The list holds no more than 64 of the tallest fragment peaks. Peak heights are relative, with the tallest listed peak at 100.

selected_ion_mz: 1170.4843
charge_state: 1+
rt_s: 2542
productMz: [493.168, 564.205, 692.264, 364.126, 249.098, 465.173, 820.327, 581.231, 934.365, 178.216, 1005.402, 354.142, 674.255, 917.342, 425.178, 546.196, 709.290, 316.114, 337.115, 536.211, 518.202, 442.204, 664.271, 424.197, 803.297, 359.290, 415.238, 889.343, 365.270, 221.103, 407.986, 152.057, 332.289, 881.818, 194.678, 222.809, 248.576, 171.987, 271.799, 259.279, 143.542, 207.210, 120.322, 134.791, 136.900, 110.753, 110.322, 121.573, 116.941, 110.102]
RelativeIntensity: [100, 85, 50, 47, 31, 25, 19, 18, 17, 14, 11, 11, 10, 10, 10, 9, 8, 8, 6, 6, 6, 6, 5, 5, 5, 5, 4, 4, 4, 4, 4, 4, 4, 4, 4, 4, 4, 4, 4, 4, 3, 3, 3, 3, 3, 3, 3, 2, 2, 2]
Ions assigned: {"a2": 221.10, "b2": 249.10, "internal-DEA": 316.11, "b3": 364.13, "internal-AQQN": 442.20, "a4": 465.17, "b4": 493.17, "a5": 536.21, "b5-H2O": 546.20, "b5": 564.21, "a6": 664.27, "b6-H2O": 674.26, "b6": 692.26, "b7-NH3": 803.30, "b7": 820.33, "b8-NH3": 917.34, "b8": 934.37, "b9": 1005.40}
Likeliest peptide: (pyro)-QHDEAQQNAF (prob. 0.99)
Mods: cyclisation to pyroglutamate on the N-terminus | Chemical formula: C49H67N15O19 | Precursor mass error: +2.8 ppm | Bond coverage: 8 of 9 | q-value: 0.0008 | Organism: Staphylococcus aureus | Order not shown by the fragments: Q1-H2

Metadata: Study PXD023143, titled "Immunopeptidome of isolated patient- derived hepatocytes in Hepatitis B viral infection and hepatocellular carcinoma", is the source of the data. Organism: Homo sapiens. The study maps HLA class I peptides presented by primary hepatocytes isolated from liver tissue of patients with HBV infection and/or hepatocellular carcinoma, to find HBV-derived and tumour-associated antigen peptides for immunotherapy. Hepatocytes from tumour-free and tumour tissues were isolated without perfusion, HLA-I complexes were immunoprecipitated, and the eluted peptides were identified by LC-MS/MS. Experimental condition: extract: HLA-I bound peptides (immunoprecipitation). The spectra come from peptides that were not subjected to protease digestion. Peptides were fragmented with HCD and the spectra were recorded on Orbitrap Fusion Lumos.